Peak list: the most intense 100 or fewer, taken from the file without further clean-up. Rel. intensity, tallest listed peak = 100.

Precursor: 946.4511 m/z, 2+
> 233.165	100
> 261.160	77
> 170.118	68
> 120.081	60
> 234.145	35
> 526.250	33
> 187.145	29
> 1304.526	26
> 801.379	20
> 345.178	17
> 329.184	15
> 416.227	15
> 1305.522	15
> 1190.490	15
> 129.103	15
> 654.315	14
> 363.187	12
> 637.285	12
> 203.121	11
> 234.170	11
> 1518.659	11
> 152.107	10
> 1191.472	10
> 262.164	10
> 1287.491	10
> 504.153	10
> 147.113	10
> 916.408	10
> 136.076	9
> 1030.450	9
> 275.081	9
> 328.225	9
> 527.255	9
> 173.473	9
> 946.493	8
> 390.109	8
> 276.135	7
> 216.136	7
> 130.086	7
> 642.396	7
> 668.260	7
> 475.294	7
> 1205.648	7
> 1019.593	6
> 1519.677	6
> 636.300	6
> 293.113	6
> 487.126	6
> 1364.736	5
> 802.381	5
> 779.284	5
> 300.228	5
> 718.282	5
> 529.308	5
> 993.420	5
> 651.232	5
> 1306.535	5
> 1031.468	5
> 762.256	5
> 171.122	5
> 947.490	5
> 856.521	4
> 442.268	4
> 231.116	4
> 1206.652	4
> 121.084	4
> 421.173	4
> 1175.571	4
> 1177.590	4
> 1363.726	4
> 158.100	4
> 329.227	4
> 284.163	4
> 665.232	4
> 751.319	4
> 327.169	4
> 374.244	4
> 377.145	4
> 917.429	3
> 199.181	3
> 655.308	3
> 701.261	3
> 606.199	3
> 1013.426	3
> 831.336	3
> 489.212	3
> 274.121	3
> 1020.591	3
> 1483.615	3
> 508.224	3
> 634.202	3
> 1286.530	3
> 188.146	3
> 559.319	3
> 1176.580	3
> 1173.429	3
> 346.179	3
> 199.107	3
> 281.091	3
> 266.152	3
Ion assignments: y1 +K (147.113); y2 +S (234.145); y3 +E (363.187); y4 +Y (526.250); y5 +Q (654.315); y6 +F (801.379); y7 +D (916.408); y8 +N (1030.450); y9 +C(cam) (1190.490); y10 +N (1304.526); y11 +K(hib) (1518.659); b2 +FL (261.160); b3 +I (374.244); y1-H2O (129.103); y1-NH3 (130.086); y2-H2O (216.136); y3-H2O (345.178); y5-H2O (636.300); y5-NH3 (637.285); y8-NH3 (1013.426); y10-NH3 (1287.491); y11-NH3++ (751.319); a2 (233.165); int(NC(cam)) (275.081); int(FQ) (276.135); int(YE) (293.113); int(IK(hib)-CO) (300.228); int(IK(hib)) (328.225); int(K(hib)N) (329.184); int(NDF) (377.145); int(C(cam)ND) (390.109); int(QYE) (421.173); int(IK(hib)N) (442.268); int(K(hib)NC(cam)) (489.212); int(NC(cam)ND) (504.153); F immonium (120.081); Y immonium (136.076); F immonium isotope (121.084); a2 isotope (234.170); b2 isotope (262.164); int(IK(hib)) isotope (329.227); y3-H2O isotope (346.179); y4 isotope (527.255); y6 isotope (802.381); y10 isotope (1305.522); y10 2nd isotope (1306.535)
Best hit: FLIK(hib)NC(cam)NDFQYESK
Assignment confidence: fairly confident
Matched intensity: 66% | Bond coverage: 12 of 13 | Protein: 14-3-3 protein eta (Ywhah, P68510) | Protein's organism: Mus musculus | Neutral mass: 1890.888 Da | Stretches of unproven order: F1-L2

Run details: Source species: Mus musculus. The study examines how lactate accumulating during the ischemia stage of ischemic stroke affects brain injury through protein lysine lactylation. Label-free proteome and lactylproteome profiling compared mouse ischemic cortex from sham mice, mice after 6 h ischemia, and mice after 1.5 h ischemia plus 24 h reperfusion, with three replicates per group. Protease for the digest: trypsin. Spectra were recorded on Q Exactive Plus using HCD fragmentation.